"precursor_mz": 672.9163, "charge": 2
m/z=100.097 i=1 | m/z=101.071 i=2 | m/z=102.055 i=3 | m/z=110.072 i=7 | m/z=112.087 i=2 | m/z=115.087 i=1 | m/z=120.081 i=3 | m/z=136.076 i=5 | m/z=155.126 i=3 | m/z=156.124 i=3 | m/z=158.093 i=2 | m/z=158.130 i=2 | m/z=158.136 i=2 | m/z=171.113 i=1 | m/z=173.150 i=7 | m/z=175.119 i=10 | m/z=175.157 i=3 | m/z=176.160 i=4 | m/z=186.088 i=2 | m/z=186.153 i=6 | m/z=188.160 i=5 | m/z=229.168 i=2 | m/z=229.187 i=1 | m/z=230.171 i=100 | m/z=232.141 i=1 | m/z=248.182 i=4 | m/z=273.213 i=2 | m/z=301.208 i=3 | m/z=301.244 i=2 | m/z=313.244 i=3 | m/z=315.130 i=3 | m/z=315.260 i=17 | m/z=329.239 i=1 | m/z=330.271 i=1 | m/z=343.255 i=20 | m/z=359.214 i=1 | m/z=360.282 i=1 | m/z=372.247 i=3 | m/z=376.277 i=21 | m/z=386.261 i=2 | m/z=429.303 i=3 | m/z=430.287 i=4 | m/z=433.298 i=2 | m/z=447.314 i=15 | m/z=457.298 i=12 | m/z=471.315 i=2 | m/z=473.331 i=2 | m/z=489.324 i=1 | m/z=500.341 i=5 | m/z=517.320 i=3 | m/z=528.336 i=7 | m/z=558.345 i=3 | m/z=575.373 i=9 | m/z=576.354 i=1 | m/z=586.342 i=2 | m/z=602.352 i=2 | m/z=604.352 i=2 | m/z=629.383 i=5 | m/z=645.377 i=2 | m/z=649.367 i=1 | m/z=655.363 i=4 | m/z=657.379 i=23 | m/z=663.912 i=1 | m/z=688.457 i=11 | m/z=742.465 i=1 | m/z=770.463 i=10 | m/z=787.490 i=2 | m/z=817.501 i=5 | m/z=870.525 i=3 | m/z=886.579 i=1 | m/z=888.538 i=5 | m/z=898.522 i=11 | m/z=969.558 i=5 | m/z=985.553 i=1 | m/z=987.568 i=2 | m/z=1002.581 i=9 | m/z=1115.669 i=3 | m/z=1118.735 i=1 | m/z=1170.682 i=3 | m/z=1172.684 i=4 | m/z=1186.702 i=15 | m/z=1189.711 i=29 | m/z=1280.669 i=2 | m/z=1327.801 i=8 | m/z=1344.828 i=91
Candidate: [+229.1629]-LNAELQAK[+229.1629] (prob. 0.99)
PTMs: a TMT 6/10/11-plex tag on the N-terminus and a TMT 6/10/11-plex tag on K8
Molecular formula: C54[13C]8H107N13[15N]2O17
Monoisotopic mass: 1343.8178 Da
Precursor error: +0.1 ppm
Share of listed intensity explained: 68%
Bonds covered: 7 of 7
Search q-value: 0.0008
Protein match: Testis-expressed protein 9 (TEX9, Q8N6V9)
Taxon: Homo sapiens
Observed mass: 1343.818 Da
Residues the ladder does not order: none
Peak labels:
y1	376.277
y2	447.314
y3	575.373
y4	688.457
y5	817.501
y6	888.538
y7	1002.581
b1	343.255
b2	457.298
b3	528.336
b4	657.379
b5	770.463
b6	898.522
b7	969.558
y2-NH3	430.287
y3-NH3	558.345
y6-H2O	870.525
y7-NH3	985.553
a1	315.260
a2	429.303
a3	500.341
a4	629.383
a5	742.465
p-H2O^2	663.912
p	1344.828
NAE internal	315.130
Q immonium	101.071
E immonium	102.055
whole tag	230.171

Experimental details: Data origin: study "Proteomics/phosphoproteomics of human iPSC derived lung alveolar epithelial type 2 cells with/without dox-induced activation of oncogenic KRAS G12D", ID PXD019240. The sample comes from Homo sapiens. Experimental condition: strain: iPSC line with NKX2-1 GFP and SFTPC tdTomato reporters; material: iPSC-derived alveolar epithelial type 2 cells; genotype: doxycycline-inducible KRAS G12D in AAVS1; extract: whole proteome; tmt mix: doxycycline vs vehicle. Protease used: trypsin. Instrument of acquisition: Q Exactive HF-X. These are deconvoluted peaks, so an ion of higher charge, the precursor included, can appear at its 1+ m/z.